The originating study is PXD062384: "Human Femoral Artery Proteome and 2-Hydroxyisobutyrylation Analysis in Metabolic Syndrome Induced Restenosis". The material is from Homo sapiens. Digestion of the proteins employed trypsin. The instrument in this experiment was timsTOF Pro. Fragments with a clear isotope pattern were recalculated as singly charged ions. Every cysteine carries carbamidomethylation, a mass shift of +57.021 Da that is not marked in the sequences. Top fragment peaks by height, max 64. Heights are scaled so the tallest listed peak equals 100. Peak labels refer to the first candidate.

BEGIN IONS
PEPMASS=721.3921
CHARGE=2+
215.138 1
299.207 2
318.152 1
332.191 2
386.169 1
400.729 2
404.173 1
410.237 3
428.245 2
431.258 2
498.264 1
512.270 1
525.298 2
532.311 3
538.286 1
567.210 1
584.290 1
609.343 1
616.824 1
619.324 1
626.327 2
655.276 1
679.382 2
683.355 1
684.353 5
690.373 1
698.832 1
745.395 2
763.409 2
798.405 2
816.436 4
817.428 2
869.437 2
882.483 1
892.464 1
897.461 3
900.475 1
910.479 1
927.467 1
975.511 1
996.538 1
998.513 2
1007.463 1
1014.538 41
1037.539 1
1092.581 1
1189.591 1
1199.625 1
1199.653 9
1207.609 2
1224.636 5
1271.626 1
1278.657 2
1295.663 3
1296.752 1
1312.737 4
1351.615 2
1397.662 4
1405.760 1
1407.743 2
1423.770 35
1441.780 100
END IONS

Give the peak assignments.
332.191 -> y3, 431.258 -> y4, 532.311 -> y5, 679.382 -> y6, 816.436 -> y7, 1014.538 -> y9, 1199.653 -> y11, 1312.737 -> y12, 428.245 -> b4, 525.298 -> b5, 763.409 -> b7, 910.479 -> b8, 1224.636 -> b11, 1295.663 -> b12, 900.475 -> y8-NH3, 996.538 -> y9-H2O, 410.237 -> b4-H2O, 745.395 -> b7-H2O, 892.464 -> b8-H2O, 1092.581 -> b10-H2O, 1207.609 -> b11-NH3, 1278.657 -> b12-NH3, 215.138 -> a2, 882.483 -> a8, 1441.780 -> parent, 299.207 -> int(LGK), 683.355 -> int(PTHFTV)

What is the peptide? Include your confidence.
* ELGKPTHFTVNAK [99%]

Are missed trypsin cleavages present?
Count: 0.

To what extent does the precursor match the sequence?
The expected m/z is 721.3935, making the error -2.0 ppm.